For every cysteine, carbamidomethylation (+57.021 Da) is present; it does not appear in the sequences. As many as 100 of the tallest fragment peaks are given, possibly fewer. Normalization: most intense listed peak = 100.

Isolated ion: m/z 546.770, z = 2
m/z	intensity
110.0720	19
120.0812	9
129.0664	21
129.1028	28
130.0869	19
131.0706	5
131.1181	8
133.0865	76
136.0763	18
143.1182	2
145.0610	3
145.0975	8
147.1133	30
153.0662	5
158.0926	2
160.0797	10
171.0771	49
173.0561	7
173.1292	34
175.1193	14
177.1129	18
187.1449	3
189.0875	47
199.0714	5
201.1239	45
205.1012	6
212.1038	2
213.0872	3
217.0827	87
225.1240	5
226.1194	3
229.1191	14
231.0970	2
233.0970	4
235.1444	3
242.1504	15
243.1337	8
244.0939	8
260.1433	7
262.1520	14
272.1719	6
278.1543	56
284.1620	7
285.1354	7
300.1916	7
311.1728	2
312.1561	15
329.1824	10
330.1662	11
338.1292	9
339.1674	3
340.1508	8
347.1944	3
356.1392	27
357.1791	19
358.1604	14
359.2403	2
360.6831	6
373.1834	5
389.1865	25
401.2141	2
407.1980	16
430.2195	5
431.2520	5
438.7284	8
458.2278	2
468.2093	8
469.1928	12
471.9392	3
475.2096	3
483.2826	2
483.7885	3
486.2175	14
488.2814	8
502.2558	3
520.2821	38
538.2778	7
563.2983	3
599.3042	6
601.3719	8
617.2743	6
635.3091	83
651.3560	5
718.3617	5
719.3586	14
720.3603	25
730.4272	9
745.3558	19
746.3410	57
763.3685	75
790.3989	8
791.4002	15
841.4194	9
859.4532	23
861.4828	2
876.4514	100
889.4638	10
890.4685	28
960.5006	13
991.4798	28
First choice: TDLQDLEMK, 99%
PTMs: none | Monoisotopic mass: 1091.5169 Da | Matched intensity: 57% | Bond coverage: 8 of 8 | Protein's organism: Homo sapiens | Neutral mass: 1091.525 Da
Matched peaks:
147.11	y1
278.15	y2
407.20	y3
520.28	y4
635.31	y5
763.37	y6
876.45	y7
438.73	y7²⁺
991.48	y8
217.08	b2
330.17	b3
458.23	b4
129.10	y1-H2O
130.09	y1-NH3
260.14	y2-H2O
389.19	y3-H2O
745.36	y6-H2O
746.34	y6-NH3
373.18	y6-H2O²⁺
430.22	y7-NH3²⁺
199.07	b2-H2O
312.16	b3-H2O
189.09	a2
201.12	int DL-CO
225.12	int LE-H2O
229.12	int DL
242.15	int LQ
243.13	int LE
244.09	int QD
340.15	int DLE-H2O
357.18	int DLQ
358.16	int DLE
486.22	int QDLE

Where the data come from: The biological material was derived from Homo sapiens. The fragmentation method was HCD.